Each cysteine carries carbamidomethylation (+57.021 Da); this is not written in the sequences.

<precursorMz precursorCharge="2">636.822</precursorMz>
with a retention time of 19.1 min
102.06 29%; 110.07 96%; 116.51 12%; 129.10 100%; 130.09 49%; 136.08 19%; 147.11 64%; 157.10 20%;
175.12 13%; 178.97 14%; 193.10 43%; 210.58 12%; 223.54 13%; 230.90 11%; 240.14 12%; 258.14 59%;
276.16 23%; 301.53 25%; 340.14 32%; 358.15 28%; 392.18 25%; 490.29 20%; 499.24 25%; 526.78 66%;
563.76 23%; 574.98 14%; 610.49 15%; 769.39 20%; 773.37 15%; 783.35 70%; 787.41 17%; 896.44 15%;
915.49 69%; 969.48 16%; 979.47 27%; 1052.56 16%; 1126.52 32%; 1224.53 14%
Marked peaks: 147.11 -> y1 +K; 276.16 -> y2 +E; 490.29 -> y4 +LT; 915.49 -> y8; 1052.56 -> y9 +H; 526.78 -> y9++; 358.15 -> b3 +GYH; 783.35 -> b7; 392.18 -> b7++; 896.44 -> b8 +L; 499.24 -> b9++ +T; 1126.52 -> b10 +E; 563.76 -> b10++; 129.10 -> y1-H2O; 130.09 -> y1-NH3; 258.14 -> y2-H2O; 340.14 -> b3-H2O; 979.47 -> b9-H2O; 193.10 -> a2; 102.06 -> E immonium; 110.07 -> H immonium; 136.08 -> Y immonium
Suggested sequence: GYHGRPDLTEK
Assignment confidence: 99%
Next best: none in contention
Chemical formula: C55H85N17O18 | Theoretical neutral mass: 1271.6258 Da | Explained intensity: 79% | Bond coverage: 6 of 10 | Residues the ladder does not order: G1-Y2, G4-D7

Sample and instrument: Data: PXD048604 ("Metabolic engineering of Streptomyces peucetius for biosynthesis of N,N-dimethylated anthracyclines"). The specimen is from Streptomyces peucetius subsp. caesius. The protease used was trypsin. Run on Q Exactive HF, fragmented with HCD.